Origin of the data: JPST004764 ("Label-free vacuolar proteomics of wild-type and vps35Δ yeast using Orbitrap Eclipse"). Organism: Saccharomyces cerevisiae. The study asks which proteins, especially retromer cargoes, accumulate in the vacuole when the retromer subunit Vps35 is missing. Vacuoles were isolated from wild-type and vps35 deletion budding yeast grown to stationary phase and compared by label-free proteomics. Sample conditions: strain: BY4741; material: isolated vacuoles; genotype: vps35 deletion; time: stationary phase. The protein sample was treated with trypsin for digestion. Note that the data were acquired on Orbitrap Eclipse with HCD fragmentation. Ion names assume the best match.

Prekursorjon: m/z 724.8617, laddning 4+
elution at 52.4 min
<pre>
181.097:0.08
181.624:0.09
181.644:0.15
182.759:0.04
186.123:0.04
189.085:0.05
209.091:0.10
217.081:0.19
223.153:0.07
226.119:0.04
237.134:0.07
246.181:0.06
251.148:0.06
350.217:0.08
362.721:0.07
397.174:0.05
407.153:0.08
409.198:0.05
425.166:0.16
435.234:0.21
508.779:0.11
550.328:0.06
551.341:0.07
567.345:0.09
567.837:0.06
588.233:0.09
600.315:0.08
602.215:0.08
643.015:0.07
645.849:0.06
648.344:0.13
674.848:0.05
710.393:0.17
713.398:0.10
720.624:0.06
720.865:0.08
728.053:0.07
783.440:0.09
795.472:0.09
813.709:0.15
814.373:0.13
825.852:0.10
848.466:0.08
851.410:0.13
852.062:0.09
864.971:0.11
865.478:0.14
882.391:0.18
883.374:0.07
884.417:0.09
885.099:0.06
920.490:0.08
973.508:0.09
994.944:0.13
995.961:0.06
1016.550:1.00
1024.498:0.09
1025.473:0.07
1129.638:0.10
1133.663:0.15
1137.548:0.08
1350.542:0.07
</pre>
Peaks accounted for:
246.18  y2
362.72  y6++
795.47  y7
1133.66  y10
567.35  y10++
728.05  y20+++
602.22  b5
1350.54  b13
825.85  b15++
882.39  b16++
994.94  b18++
813.71  b22+++
851.41  b23+++
884.42  b24+++
Sequence: SN(deam)DFHIAGESYAGHYIPQIAHEIVVK
Estimated probability: 0.80
Competing matches: anything else (confidence 0.20)